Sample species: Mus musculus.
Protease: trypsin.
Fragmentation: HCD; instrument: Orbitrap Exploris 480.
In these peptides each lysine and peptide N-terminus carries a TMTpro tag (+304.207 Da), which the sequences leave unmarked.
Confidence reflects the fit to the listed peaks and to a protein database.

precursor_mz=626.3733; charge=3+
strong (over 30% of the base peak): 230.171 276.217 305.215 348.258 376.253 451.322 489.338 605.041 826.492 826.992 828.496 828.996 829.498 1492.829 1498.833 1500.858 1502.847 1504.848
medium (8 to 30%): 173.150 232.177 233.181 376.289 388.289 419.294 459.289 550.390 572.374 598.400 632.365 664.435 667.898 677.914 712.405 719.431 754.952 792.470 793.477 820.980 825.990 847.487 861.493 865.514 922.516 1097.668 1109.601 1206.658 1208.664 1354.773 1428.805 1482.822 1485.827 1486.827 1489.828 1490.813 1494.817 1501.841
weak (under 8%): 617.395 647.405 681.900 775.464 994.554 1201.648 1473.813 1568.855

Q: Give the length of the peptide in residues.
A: It has 8 residues.

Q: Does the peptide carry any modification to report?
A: Yes. To be listed: oxidation on M2.

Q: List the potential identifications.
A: AM(ox)KEENVK - almost certain, 99%

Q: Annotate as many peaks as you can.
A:
305.215 whole tag
348.258 a1
376.253 b1
451.322 y1
459.289 b2-CH4SO
550.390 y2
605.041 prec-CH4SO³⁺
647.405 y3-NH3
664.435 y3
677.914 y6²⁺
775.464 y4-H2O
793.477 y4
922.516 y5

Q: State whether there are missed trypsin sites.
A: Uncut after K3; total 1.

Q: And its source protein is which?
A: Carbamoyl-phosphate synthase [ammonia], mitochondrial (Cps1, Q8C196), residues 451 to 458.